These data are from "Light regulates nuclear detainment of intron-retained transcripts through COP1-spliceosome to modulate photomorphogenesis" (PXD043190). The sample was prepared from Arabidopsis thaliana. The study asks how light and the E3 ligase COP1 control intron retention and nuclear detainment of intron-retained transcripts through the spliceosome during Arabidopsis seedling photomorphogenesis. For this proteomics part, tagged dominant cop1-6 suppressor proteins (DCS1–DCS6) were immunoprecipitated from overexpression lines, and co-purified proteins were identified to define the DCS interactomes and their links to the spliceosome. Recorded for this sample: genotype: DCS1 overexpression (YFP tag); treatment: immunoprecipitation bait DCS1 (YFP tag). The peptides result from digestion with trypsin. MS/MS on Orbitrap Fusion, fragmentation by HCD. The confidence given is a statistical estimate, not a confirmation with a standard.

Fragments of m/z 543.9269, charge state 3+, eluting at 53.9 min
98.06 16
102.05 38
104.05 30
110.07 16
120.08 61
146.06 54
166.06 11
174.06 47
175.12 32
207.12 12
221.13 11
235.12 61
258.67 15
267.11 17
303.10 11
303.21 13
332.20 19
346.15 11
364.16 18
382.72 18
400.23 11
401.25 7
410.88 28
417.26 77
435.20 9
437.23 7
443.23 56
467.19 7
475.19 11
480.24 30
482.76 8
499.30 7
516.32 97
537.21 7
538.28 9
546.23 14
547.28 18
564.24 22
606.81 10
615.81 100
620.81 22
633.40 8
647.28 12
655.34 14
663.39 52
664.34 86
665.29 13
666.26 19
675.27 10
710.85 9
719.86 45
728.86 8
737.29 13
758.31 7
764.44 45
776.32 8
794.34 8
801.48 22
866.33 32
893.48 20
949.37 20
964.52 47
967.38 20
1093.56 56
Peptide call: [Acetyl]-MEPHEAETFVNKR [very strong, 99%]
Modified residues: acetylation on the N-terminus; Chemical formula: C70H108N20O23S; Theoretical neutral mass: 1628.7617 Da; Matched intensity: 88%; Precursor neutral mass: 1628.759 Da; Stretches of unproven order: none
Explained peaks: E immonium (102.05), M immonium (104.05), H immonium (110.07), F immonium (120.08), a(1) (146.06), b(1) (174.06), y(1) (175.12), int PH-CO (207.12), int PH (235.12), y(4)++ (258.67), int HE (267.11), b(2) (303.10), y(2) (303.21), y(5)++ (332.20), int EPH-H2O (346.15), int EPH (364.16), y(6)++ (382.72), y(3)-NH3 (400.23), y(10)+++ (410.88), y(3) (417.26), int PHEA (435.20), y(11)+++ (443.23), int HEAE (467.19), b(8)-H2O++ (475.19), y(8)++ (482.76), y(4)-NH3 (499.30), y(4) (516.32), b(4) (537.21), y(9)-H2O++ (538.28), y(9)++ (547.28), int PHEAE (564.24), y(10)-H2O++ (606.81), y(10)++ (615.81), y(11)-H2O++ (655.34), y(5) (663.39), y(11)++ (664.34), int PHEAET (665.29), b(5) (666.26), y(12)-H2O++ (719.86), y(12)++ (728.86), b(6) (737.29), y(6) (764.44), b(7) (866.33), y(7) (893.48), b(8)-H2O (949.37), y(8) (964.52), b(8) (967.38), y(9) (1093.56)